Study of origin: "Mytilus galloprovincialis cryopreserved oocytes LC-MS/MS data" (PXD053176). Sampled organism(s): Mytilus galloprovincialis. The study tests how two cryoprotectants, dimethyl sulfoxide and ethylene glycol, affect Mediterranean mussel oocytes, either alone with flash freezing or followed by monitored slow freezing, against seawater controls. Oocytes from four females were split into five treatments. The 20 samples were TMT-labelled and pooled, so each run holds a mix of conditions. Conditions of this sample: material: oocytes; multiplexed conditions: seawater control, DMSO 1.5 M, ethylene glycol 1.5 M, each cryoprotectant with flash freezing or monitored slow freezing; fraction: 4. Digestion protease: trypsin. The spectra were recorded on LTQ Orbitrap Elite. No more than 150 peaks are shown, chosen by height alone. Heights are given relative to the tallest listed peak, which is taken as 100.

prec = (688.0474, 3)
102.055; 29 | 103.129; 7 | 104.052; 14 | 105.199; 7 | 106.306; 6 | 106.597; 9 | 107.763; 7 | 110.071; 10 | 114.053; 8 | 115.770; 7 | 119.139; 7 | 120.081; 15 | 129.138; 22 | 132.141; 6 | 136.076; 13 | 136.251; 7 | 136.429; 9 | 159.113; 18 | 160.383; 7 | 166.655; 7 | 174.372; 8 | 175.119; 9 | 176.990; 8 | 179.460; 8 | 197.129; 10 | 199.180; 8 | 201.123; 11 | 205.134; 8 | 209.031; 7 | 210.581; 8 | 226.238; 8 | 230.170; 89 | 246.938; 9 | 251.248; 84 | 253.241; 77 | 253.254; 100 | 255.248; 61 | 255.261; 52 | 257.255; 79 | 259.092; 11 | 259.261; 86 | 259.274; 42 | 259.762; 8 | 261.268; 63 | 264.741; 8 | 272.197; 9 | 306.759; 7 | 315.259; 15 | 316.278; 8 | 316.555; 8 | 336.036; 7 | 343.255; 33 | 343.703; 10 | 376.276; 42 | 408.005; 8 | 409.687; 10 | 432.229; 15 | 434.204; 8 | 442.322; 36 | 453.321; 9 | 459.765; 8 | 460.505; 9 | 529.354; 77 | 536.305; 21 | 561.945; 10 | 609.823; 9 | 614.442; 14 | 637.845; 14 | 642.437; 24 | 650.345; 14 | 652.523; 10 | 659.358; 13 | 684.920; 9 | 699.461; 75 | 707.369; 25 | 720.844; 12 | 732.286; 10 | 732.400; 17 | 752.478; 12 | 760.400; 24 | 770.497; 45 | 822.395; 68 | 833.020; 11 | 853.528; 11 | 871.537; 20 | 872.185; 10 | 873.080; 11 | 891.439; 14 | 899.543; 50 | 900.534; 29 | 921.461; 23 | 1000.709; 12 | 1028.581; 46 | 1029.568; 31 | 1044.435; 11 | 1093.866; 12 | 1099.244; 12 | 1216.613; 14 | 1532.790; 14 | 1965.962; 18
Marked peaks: {"376.276": "y1 +K(tmt)", "536.305": "y2 +C(cam)", "650.345": "y3 +N", "707.369": "y4 +G", "822.395": "y5 +D", "921.461": "y6 +V", "343.255": "b1 +(tmt)-L", "442.322": "b2 +V", "529.354": "b3 +S", "642.437": "b4 +I", "699.461": "b5 +G", "770.497": "b6 +A", "899.543": "b7 +E", "1028.581": "b8 +E", "752.478": "b6-H2O", "315.259": "a1", "614.442": "a4", "102.055": "immonium E", "230.170": "tag ion", "129.138": "tag reporter"}
Interpretation: (tmt)-LVSIGAEEIVDGNC(cam)K(tmt)
Estimated confidence: very strong
Mods: a TMT 6/10/11-plex tag on the N-terminus, carbamidomethylation on C14 and a TMT 6/10/11-plex tag on K15
Chemical formula: C83[13C]8H154N20[15N]2O29S
Error: +1.1 ppm
Matched intensity: 35%
Bonds covered: 14 of 14
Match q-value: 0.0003
Order not fixed by the main ion series: none